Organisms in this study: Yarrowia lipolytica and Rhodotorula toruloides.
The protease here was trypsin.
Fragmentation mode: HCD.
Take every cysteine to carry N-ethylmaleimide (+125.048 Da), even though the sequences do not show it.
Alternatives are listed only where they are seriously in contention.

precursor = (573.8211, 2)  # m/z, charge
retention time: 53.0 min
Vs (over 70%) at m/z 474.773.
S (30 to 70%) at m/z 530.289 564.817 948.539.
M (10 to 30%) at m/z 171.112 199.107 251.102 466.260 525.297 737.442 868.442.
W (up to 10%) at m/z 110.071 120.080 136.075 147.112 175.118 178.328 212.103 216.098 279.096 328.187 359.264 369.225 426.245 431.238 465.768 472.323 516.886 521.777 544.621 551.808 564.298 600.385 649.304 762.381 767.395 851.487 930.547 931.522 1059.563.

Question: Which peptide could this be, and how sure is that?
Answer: PTPNHQALIR
Probability correct: 99%

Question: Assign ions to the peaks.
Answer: imm H 110.071 | a2 171.112 | y1 175.118 | b2 199.107 | internal PN 212.103 | y6²⁺ 369.225 | y7²⁺ 426.245 | y8-NH3²⁺ 466.260 | y4 472.323 | y8²⁺ 474.773 | y9²⁺ 525.297 | prec-H2O²⁺ 564.817 | y5 600.385 | y6 737.442 | y7 851.487 | y8-NH3 931.522 | y8 948.539

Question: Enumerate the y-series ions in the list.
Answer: y1, y4, y5, y6, y7, y8 and y9.

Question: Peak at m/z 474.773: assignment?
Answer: m/z 474.773 is labelled y8²⁺, which refers to the last 8 residues (PNHQALIR), charge 2+.

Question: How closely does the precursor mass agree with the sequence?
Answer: Error -2.5 ppm vs. calculated m/z 573.8225.